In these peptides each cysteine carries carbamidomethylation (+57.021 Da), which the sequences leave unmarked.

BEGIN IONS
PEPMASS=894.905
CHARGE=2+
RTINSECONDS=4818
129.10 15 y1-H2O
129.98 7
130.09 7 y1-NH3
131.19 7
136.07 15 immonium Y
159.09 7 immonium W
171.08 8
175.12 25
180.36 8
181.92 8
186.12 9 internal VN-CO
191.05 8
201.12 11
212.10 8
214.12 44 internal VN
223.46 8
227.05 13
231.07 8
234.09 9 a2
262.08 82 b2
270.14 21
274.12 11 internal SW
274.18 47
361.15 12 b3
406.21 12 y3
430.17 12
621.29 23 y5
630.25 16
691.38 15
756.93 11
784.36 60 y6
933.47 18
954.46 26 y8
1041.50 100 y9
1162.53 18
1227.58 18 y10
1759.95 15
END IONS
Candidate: TCVNSWSGIYNTCVK, 99%
PTMs: only the fixed ones | Molecular formula: C76H117N21O25S2 | Protein's organism: Mytilus edulis | Observed mass: 1787.795 Da | Stretches of unproven order: T1-C2, N4-S5, G8-I9, N11-T12, C13-K15

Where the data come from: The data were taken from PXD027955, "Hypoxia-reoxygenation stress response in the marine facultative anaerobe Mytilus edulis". Material from Mytilus edulis was analysed. Sample conditions: material: digestive gland mitochondria; extract: phosphoprotein enrichment; treatment: normoxic control. The proteins had been digested by trypsin. These spectra were measured on Q Exactive.